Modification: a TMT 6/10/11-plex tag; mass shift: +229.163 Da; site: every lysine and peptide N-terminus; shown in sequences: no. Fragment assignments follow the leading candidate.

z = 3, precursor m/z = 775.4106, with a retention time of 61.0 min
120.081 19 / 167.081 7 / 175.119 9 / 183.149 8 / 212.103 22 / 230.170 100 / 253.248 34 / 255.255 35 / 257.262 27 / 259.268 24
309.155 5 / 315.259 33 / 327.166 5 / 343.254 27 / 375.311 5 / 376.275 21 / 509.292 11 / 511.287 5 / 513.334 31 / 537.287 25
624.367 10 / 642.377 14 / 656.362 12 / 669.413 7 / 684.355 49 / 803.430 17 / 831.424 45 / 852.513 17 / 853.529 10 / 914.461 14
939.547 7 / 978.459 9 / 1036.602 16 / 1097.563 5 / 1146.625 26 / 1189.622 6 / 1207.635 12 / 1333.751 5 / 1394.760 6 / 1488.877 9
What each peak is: 376.28 y1 | 513.33 y2 | 642.38 y3 | 852.51 y5 | 939.55 y6 | 1036.60 y7 | 537.29 b3 | 684.36 b4 | 831.42 b5 | 978.46 b6 | 624.37 y3-H2O | 914.46 b6-CH4SO | 509.29 a3 | 656.36 a4 | 803.43 a5 | 120.08 imm F | 230.17 whole tag
Top hit: SGYFFM[Oxidation]PNVPSPIEHK (firm)
Modifications: oxidation on M6 | Formula: C103[13C]8H164N22[15N]2O28S | Calculated mass: 2323.2077 Da | Precursor mass error: +1.0 ppm | Matched intensity: 56% | Cleavages seen: 10 of 15 | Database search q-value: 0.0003 | Source protein: Oil body-associated protein 1A (KIW84_052913, A0A9D4WRN6) | Protein positions: 116-131 | Organism: Pisum sativum | Observed mass: 2323.210 Da

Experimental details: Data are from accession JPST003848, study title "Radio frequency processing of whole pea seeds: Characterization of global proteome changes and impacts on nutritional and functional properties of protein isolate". Sample: Lathyrus oleraceus subsp. oleraceus. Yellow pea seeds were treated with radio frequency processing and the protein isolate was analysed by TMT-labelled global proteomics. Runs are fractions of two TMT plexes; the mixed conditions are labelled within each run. Conditions of this sample: material: seed protein isolate. Cleaved with trypsin. Spectra from Q Exactive.